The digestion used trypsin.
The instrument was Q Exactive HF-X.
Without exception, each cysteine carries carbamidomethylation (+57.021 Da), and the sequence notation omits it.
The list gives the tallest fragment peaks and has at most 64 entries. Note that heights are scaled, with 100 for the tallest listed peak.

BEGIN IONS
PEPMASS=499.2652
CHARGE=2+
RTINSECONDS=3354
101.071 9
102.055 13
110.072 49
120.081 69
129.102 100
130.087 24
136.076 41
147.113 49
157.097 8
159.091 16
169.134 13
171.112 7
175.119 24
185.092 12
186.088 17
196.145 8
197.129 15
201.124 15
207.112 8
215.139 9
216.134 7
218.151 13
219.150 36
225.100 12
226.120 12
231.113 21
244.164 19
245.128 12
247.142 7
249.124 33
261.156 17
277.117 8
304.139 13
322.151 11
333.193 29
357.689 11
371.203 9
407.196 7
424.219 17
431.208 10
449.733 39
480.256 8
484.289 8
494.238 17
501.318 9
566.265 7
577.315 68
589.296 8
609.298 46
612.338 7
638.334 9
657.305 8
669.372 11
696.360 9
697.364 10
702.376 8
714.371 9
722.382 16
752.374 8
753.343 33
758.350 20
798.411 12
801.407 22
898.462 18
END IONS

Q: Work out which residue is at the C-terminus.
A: Lysine (K)

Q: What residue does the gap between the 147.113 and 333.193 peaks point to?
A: The spacing comes out at 186.080. That corresponds to tryptophan (W), residue mass 186.079.

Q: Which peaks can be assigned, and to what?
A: y1 +K 147.113; y2 +W 333.193; y3 +F 480.256; y4 +P 577.315; y5 +H 714.371; y5++ 357.689; y6 +S 801.407; y7 +P 898.462; y7++ 449.733; b2 +VP 197.129; y1-H2O 129.102; y1-NH3 130.087; a2 169.134; int PSH-H2O 304.139; int PSH 322.151; int PFW 431.208; immonium H 110.072; immonium F 120.081; immonium W 159.091

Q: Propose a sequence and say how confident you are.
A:
- VPSHPFWK, 99%